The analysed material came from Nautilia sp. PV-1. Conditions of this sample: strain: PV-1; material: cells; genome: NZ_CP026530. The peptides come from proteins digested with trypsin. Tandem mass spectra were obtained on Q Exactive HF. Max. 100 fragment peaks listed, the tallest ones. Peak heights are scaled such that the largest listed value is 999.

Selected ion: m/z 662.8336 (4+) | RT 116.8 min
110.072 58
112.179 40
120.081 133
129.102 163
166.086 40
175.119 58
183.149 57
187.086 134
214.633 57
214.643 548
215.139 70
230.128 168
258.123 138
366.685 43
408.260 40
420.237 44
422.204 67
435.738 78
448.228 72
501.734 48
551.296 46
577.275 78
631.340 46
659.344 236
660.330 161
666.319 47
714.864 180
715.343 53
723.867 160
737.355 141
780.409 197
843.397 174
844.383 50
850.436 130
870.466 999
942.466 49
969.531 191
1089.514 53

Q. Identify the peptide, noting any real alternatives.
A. AWDKDVQVM[Oxidation]IEGPGHVPINEIER
Reliability: near certain
Close rivals: none

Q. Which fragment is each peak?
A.
- 175.119: y1
- 660.330: y5
- 870.466: y7
- 435.738: y7^2+
- 969.531: y8
- 659.344: y12^2+
- 723.867: y13^2+
- 780.409: y14^2+
- 258.123: b2
- 715.343: b6
- 843.397: b7
- 422.204: b7^2+
- 942.466: b8
- 1089.514: b9
- 666.319: b11^2+
- 714.864: y13-H2O^2+
- 230.128: a2
- 110.072: immonium H